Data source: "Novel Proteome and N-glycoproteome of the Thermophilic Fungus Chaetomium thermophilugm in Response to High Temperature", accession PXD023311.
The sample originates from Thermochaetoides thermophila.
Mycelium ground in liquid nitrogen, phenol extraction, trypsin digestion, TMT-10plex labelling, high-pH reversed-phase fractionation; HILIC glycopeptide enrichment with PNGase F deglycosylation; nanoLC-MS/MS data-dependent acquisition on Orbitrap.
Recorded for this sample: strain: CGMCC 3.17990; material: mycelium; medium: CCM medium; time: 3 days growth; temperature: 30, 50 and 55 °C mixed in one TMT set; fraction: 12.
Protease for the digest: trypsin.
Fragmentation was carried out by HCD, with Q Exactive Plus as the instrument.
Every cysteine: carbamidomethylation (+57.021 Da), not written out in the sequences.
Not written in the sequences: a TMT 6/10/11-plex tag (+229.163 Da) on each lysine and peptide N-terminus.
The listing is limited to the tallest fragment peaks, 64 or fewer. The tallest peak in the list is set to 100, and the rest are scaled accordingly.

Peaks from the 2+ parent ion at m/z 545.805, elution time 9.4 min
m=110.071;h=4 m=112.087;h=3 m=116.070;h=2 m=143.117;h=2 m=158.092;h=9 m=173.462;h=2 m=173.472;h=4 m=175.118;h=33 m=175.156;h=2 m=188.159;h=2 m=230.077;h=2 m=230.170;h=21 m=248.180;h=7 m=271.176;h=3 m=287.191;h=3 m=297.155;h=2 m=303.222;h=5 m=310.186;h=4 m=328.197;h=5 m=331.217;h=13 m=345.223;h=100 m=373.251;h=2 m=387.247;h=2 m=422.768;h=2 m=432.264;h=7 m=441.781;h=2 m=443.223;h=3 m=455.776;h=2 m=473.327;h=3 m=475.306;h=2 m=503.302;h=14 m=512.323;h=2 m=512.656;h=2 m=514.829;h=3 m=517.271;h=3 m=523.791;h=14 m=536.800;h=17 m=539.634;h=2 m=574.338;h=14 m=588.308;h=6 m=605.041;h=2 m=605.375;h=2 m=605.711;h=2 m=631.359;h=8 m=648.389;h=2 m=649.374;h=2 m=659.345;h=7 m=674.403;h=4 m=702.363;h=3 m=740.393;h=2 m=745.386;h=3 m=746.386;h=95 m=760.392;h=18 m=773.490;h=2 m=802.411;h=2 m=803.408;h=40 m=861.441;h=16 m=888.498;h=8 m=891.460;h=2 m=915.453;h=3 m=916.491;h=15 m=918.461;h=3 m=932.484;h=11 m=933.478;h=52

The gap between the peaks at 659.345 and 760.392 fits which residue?
The gap amounts to 101.047; the matching residue is threonine (T) at residue mass 101.048.

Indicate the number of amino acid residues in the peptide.
It has 9 residues.

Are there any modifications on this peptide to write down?
Modifications to report: none.

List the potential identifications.
TTAAGDGLR 0.99

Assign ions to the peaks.
175.118 (y_1); 345.223 (y_3); 517.271 (y_5); 588.308 (y_6); 659.345 (y_7); 760.392 (y_8); 331.217 (b_1); 432.264 (b_2); 503.302 (b_3); 574.338 (b_4); 631.359 (b_5); 746.386 (b_6); 803.408 (b_7); 916.491 (b_8); 158.092 (y_1-NH3); 271.176 (y_2-NH3); 328.197 (y_3-NH3); 443.223 (y_4-NH3); 303.222 (a_1); 475.306 (a_3); 888.498 (a_8); 536.800 (precursor-H2O^2); 230.077 (int(GDG)); 112.087 (immonium R-NH3); 230.170 (tag ion)